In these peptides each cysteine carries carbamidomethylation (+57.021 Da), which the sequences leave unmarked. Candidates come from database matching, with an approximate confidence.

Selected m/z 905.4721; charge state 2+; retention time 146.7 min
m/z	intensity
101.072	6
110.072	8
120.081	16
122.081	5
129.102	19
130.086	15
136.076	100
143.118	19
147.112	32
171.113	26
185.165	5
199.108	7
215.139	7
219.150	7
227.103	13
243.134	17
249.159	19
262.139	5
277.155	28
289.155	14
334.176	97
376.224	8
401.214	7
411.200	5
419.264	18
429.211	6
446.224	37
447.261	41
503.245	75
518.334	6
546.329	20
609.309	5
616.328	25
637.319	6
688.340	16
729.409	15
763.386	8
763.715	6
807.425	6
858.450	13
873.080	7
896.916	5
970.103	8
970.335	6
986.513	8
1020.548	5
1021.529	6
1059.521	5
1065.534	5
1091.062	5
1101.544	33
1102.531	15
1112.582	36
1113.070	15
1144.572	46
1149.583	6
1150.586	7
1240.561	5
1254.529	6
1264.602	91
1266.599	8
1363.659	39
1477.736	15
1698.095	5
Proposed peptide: AVYLVYDQELLGPSDK (0.99)
Modifications: none | Mass error: +5.5 ppm | Share of listed intensity explained: 70% | Source protein: MICOS complex subunit MIC13 (MICOS13, Q5XKP0) | Residues: 21-36 | Taxon: Homo sapiens | Observed mass: 1808.930 Da | Order not fixed by the main ion series: A1-V2, P13-S14
Peak assignments: 147.112 = y1, 262.139 = y2, 446.224 = y4, 503.245 = y5, 616.328 = y6, 729.409 = y7, 858.450 = y8, 986.513 = y9, 1101.544 = y10, 1264.602 = y11, 1363.659 = y12, 171.113 = b2, 334.176 = b3, 447.261 = b4, 546.329 = b5, 129.102 = y1-H2O, 130.086 = y1-NH3, 143.118 = a2, 419.264 = a4, 518.334 = a5, 215.139 = internal EL-CO, 243.134 = internal EL, 249.159 = internal YL-CO, 277.155 = internal YL, 376.224 = internal VYL, 101.072 = Q immonium, 136.076 = Y immonium

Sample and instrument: Origin (species): Homo sapiens. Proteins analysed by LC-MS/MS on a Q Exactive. Fragmentation: HCD.